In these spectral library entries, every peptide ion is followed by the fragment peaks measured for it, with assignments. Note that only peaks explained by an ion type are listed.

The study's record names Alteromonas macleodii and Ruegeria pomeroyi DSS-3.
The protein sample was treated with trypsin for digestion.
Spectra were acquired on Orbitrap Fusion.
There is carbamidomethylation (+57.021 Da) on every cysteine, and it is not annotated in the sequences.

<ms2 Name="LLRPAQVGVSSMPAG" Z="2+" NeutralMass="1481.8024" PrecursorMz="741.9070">
<mass>157.097 169.097 199.180 226.118 229.100 244.129 297.155 300.137 375.169 383.275 389.750 396.224 418.260 453.247 467.795 502.308 511.311 545.821 551.365 554.828 651.428 679.424 750.497 778.493 835.513 906.586 934.581 993.617 1003.603 1021.612 1080.650 1090.635 1108.645 1211.691 1221.678 1239.686 1256.636</mass>
<i>1 31 2 3 1 100 5 1 6 8 2 2 12 1 11 4 2 3 2 1 1 7 4 7 15 8 9 2 2 4 7 12 16 60 2 48 1</i>
<assignment>"internal VG" "internal PA" "a2" "y3-H2O" "internal MP" "y3" "internal PAQ" "internal MPA" "y4" "b3" "b7 2+" "internal PAQV" "b8 2+" "internal PAQVG" "b9 2+" "b10-H2O 2+" "b10 2+" "b11-H2O 2+" "b5" "b11 2+" "a6" "b6" "a7" "b7" "b8" "a9" "b9" "a10" "b10-H2O" "b10" "a11" "b11-H2O" "b11" "a12" "b12-H2O" "b12" "y13"</assignment>
</ms2>
ID confidence: 99%

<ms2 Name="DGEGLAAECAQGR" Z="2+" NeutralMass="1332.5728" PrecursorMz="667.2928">
<mass>157.108 158.092 159.076 171.112 173.055 175.119 187.071 201.087 232.140 242.149 244.092 274.103 282.144 284.087 300.153 302.098 341.108 343.107 343.169 357.176 359.119 360.197 361.116 431.235 432.153 444.209 454.191 472.204 515.245 525.229 543.242 574.240 591.266 596.267 702.295 703.286 720.307 774.323 791.344 844.375 845.359 862.382 975.466 1032.487</mass>
<i>8 4 2 6 12 18 20 2 11 5 9 2 2 5 2 10 10 2 3 4 19 6 2 8 2 9 5 5 4 4 3 3 27 2 3 2 32 2 69 2 3 100 11 23</i>
<assignment>"y1-H2O" "y1-NH3" "internal GE-CO" "internal GL" "b2" "y1" "internal GE" "internal AE" "y2" "internal GLA" "internal GEG" "a3" "internal EGL-H2O" "b3-H2O" "internal EGL" "b3" "b4-H2O" "internal AEC-H2O" "y3-NH3" "internal GEGL" "b4" "y3" "internal AEC" "y4" "internal AAEC" "a5" "b5-H2O" "b5" "a6" "b6-H2O" "b6" "y5-NH3" "y5" "b7-H2O" "y6-H2O" "y6-NH3" "y6" "y7-NH3" "y7" "y8-H2O" "y8-NH3" "y8" "y9" "y10"</assignment>
</ms2>
ID confidence: 99%

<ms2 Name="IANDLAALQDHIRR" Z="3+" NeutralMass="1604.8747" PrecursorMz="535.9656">
<mass>157.133 158.092 175.119 185.128 256.166 291.185 300.155 301.112 343.160 414.198 504.788 531.796 532.294 540.308 564.338 581.363 596.849 645.358 654.357 702.377 702.872 711.379 737.895 738.392 746.899 807.421 920.506 991.549 1062.584</mass>
<i>82 15 95 57 9 29 19 26 16 17 23 10 10 51 12 52 61 11 31 14 25 93 12 28 100 13 10 9 9</i>
<assignment>"a2" "y1-NH3" "y1" "b2" "internal LAA" "y4 2+" "internal DLA" "internal AND" "internal NDL" "b4" "y8 2+" "y9-NH3 2+" "y9-NH3 2+ isotope" "y9 2+" "y4-NH3" "y4" "y10 2+" "y11-H2O 2+" "y11 2+" "y12-H2O 2+" "y12-NH3 2+" "y12 2+" "y13-H2O 2+" "y13-NH3 2+" "y13 2+" "y6-NH3" "y7-NH3" "y8-NH3" "y9-NH3"</assignment>
</ms2>
ID confidence: 99%

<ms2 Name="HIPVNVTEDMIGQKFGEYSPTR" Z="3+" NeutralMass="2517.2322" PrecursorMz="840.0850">
<mass>175.119 223.155 251.150 299.171 311.171 373.221 404.229 410.240 460.250 623.311 757.371 809.380 956.448 1036.496 1084.543 1126.039 1134.550 1231.606 1269.618 1382.687 1513.728 1628.767 1629.775 1757.812 1858.854 1859.870</mass>
<i>13 100 52 3 24 8 7 8 4 7 3 11 13 7 7 4 27 4 19 10 7 5 5 5 8 10</i>
<assignment>"y1" "a2" "b2" "internal IGQ" "internal PVN" "y3" "internal QKF" "internal PVNV" "y4" "y5" "y13 2+" "y7" "y8" "y18 2+" "y9" "y20-NH3 2+" "y20 2+" "b11-H2O" "y11" "y12" "y13" "y14" "y14 isotope" "y15" "y16" "y16 isotope"</assignment>
</ms2>
ID confidence: 99%